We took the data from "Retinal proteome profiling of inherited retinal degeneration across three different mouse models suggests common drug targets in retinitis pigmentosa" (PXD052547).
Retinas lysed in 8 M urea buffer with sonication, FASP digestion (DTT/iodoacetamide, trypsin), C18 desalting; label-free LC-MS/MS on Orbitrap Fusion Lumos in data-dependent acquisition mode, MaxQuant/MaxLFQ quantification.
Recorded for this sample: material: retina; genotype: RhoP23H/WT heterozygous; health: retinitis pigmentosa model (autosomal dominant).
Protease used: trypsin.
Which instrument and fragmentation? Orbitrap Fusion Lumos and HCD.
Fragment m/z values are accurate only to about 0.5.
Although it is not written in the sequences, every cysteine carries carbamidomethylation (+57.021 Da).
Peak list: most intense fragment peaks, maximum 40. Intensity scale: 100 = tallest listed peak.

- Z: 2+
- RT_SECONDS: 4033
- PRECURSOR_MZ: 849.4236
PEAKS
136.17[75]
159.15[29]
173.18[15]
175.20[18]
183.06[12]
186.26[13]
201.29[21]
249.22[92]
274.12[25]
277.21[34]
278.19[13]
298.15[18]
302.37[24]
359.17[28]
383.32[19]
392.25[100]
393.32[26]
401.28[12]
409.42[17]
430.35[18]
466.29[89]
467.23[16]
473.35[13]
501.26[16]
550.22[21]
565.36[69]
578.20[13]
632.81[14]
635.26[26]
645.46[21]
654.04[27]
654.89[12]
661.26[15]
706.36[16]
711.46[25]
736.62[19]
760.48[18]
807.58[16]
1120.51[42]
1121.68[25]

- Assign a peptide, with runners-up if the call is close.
  YLDWGAANAK(carb)VGSFR (confidence 90%)

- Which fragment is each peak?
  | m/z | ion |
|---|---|
| 175.20 | y1 |
| 466.29 | y4 |
| 565.36 | y5 |
| 807.58 | y7 |
| 1120.51 | y11 |
| 654.04 | y12^2 |
| 711.46 | y13^2 |
| 277.21 | b2 |
| 392.25 | b3 |
| 578.20 | b4 |
| 635.26 | b5 |
| 706.36 | b6 |
| 249.22 | a2 |
| 550.22 | a4 |
| 159.15 | imm(W) |
| 393.32 | b3 isotope |
| 467.23 | y4 isotope |
| 1121.68 | y11 isotope |